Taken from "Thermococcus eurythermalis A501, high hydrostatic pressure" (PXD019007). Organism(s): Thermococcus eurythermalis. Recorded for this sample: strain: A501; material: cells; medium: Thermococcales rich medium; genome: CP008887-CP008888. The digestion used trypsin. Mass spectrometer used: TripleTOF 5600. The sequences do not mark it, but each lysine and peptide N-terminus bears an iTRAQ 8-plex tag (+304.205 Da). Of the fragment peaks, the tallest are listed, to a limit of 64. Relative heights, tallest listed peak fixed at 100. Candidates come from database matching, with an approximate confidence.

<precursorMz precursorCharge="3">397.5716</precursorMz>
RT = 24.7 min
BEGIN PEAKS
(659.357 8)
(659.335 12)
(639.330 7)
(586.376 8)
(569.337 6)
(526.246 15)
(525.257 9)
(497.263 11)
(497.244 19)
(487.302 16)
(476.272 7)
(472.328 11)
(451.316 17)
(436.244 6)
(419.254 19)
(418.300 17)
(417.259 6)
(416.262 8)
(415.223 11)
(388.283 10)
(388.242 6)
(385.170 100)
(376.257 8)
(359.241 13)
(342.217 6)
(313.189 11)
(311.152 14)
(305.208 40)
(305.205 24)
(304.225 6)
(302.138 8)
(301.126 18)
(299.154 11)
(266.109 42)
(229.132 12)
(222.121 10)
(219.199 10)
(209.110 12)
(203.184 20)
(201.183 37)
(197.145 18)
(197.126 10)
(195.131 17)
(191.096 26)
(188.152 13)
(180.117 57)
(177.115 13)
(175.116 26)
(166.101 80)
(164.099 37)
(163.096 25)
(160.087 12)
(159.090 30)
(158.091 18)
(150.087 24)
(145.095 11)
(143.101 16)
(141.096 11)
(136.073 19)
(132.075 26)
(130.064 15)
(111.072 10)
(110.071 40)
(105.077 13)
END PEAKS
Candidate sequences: {"NWNLIAR": 0.90}
Elemental formula: C47[13C]7H87N16[15N]O13 | Theoretical neutral mass: 1189.6874 Da | Mass error: +4.6 ppm | Matched intensity: 12% | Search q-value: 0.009 | From protein: Phospholipase C (TEU_05870, A0A097QTT9) | Protein positions: 326-332 | Neutral mass: 1189.693 Da | Order taken from the database: I5-A6
Peak assignments: y1 (175.116) | y3 (359.241) | y4 (472.328) | y5 (586.376) | b1 (419.254) | y1-NH3 (158.091) | y2-NH3 (229.132) | y3-NH3 (342.217) | y5-NH3 (569.337) | immonium W (159.090)